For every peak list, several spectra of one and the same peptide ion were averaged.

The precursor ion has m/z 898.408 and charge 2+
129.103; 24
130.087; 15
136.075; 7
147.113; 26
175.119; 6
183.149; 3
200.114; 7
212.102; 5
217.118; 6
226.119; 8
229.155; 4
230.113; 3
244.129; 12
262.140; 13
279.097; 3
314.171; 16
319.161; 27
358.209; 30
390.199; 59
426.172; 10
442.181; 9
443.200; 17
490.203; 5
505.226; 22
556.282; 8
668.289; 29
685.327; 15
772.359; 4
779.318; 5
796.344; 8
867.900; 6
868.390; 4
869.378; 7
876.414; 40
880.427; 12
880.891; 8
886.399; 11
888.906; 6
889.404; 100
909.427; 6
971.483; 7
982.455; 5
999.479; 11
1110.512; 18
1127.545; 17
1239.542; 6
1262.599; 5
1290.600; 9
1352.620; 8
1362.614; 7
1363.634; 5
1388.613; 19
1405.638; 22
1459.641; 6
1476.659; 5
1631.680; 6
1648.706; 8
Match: RQD(co2)IESNLQYDAGDK
Confidence: leaning, 80%
Next best: QRD(co2)IESNLQYDAGDK, doubtful, 15%
These differ by one swap of neighbours.
Interpreted peaks (top candidate): 889.404 p-H2O++, 390.199 y4, 668.289 y6, 319.161 y3, 147.113 y1, 129.103 y1-H2O, 505.226 y5, 1388.613 b11-H2O, 1110.512 y10, 130.087 y1-NH3, 262.140 y2, 244.129 y2-H2O, 426.172 b3-H2O, 796.344 y7, 136.075 imm. Y, 869.378 b7-H2O, 1239.542 y11, 1631.680 b14-H2O, 1459.641 b12-H2O, 909.427 y8, 779.318 y7-NH3, 982.455 b8-H2O, 279.097 internal-YD

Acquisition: Species of origin: Escherichia coli. Precursor fragmentation: HCD.